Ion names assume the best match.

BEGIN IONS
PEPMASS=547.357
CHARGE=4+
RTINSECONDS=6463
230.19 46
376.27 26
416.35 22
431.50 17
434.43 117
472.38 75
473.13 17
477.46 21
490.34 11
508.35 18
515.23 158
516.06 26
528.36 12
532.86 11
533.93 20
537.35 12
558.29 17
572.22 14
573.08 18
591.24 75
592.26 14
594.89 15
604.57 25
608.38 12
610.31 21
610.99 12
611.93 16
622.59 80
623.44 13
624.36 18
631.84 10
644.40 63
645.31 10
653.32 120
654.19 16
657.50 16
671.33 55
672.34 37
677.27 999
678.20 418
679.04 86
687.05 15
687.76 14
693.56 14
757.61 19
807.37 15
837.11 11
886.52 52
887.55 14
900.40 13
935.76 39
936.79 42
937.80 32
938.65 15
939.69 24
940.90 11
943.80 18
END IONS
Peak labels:
376.27: y1 +K(+229.16)
472.38: y4 2+ +PLK(+229.16)
434.43: y5 3+ +K(+229.16)
416.35: b1 +(+229.16)-W
644.40: b3 +VE
886.52: b5 +LE
622.59: b6 2+ +K(+229.16)
515.23: b2 or y7 3+
645.31: b3 iso1
887.55: b5 iso1
Top candidate: (+229.16)-WVELEK(+229.16)PLK(+229.16)K(+229.16) (very high)
PTMs: a TMT 6/10/11-plex tag on the N-terminus, a TMT 6/10/11-plex tag on K6, a TMT 6/10/11-plex tag on K9 and a TMT 6/10/11-plex tag on K10
Elemental formula: C93[13C]16H180N18[15N]4O23
Calculated monoisotopic mass: 2185.4010 Da
Explained intensity: 20%
Source protein: Tyrosine-protein phosphatase non-receptor type 14 (PTPN14, Q15678)
Neutral mass: 2185.399 Da
Order not shown by the fragments: V2-E3, L4-E5, P7-K9

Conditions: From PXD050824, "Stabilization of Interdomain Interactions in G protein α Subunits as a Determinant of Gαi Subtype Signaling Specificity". The sample analysed here came from Homo sapiens. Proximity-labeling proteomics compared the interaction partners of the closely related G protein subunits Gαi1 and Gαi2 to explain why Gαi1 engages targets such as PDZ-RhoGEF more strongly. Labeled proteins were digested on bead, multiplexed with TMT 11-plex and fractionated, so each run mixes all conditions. Peptides were produced with trypsin as the protease. Which instrument and fragmentation? Orbitrap Fusion and CID. Fragment m/z values are accurate only to about 0.5.